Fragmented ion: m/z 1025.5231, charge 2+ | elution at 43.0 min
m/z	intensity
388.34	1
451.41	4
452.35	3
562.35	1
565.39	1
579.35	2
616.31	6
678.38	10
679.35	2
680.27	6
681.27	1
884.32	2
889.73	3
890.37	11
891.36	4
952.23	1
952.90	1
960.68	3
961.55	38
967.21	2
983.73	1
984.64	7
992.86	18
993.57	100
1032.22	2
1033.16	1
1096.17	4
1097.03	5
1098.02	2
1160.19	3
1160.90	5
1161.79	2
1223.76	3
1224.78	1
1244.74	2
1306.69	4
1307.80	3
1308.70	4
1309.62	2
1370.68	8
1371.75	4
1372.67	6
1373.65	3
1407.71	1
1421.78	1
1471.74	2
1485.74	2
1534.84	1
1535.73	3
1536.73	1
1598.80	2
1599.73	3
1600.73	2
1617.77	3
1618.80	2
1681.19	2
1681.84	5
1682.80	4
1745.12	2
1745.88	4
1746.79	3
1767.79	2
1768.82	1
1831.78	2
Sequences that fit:
1. [iTRAQ8plex]-M[Oxidation]IDM[Oxidation]GFEPDVQK[iTRAQ8plex] | 90%
Modified residues: an iTRAQ 8-plex tag on the N-terminus, oxidation on M1, oxidation on M4 and an iTRAQ 8-plex tag on K12; Share of listed intensity explained: 21%; Cleavages seen: 7 of 11; Protein: Probable ATP-dependent RNA helicase DDX23 (Ddx23, A6KC96); Position in protein: 553-564; Residues the ladder does not order: I2-D3, G5-E7, P8-D9
Annotation:
y5	890.37
y3	678.38
y9	1370.68
b3	680.27
b9	1372.67
y1	451.41
y5 iso1	891.36
y9 iso1	1371.75
b9 iso1	1373.65
b11	1599.73
y8	1223.76
y3 iso1	679.35
y11	1598.80
b11 iso1	1600.73
y2	579.35
y8 iso1	1224.78
b3 iso1	681.27

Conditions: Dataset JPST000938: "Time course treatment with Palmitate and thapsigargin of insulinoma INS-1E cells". The sample comes from Rattus rattus. Conditions of this sample: material: INS-1E insulinoma cells; strain: INS-1E. Enzyme: trypsin. MS2 spectra: CID, acquired on LTQ Orbitrap Velos. MS2 resolution: low (0.5 m/z tolerance).